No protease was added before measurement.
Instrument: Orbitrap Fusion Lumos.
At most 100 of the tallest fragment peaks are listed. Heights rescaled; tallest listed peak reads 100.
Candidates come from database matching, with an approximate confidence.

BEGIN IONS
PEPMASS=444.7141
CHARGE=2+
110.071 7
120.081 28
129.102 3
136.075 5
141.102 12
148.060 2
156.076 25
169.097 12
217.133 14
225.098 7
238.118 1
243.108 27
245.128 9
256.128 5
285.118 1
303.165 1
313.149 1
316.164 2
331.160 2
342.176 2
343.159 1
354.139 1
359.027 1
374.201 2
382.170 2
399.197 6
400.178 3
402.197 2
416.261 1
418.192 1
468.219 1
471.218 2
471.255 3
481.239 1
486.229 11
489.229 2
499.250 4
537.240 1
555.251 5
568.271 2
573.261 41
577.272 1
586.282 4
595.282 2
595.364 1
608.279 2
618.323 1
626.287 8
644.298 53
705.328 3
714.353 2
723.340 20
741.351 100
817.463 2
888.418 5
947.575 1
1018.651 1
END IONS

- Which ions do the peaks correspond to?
  H immonium at 110.071; F immonium at 120.081; int. PA-CO at 141.102; y1 at 156.076; int. PA at 169.097; a2 at 217.133; y2-H2O at 225.098; int. PAS-H2O at 238.118; y2 at 243.108; b2 at 245.128; int. PAS at 256.128; b3 at 316.164; int. SSGV at 331.160; y3 at 342.176; int. PASS at 343.159; y4 at 399.197; int. PASSG at 400.178; y5-H2O at 468.219; y5 at 486.229; int. PASSGV at 499.250; y6-H2O at 555.251; y6 at 573.261; y7-H2O at 626.287; y7 at 644.298; y8-H2O at 723.340; y8 at 741.351; parent at 888.418

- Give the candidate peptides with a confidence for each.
  FPASSGVSH - 0.99

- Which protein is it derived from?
  Germinal-center associated nuclear protein (MCM3AP, O60318, Homo sapiens), residues 58 to 66.

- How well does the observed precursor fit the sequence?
  Against the calculated m/z of 444.7141, the error is -0.1 ppm.

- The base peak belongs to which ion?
  The ion observed at m/z 741.351 is y8. It represents the last 8 residues (PASSGVSH), charge 1+.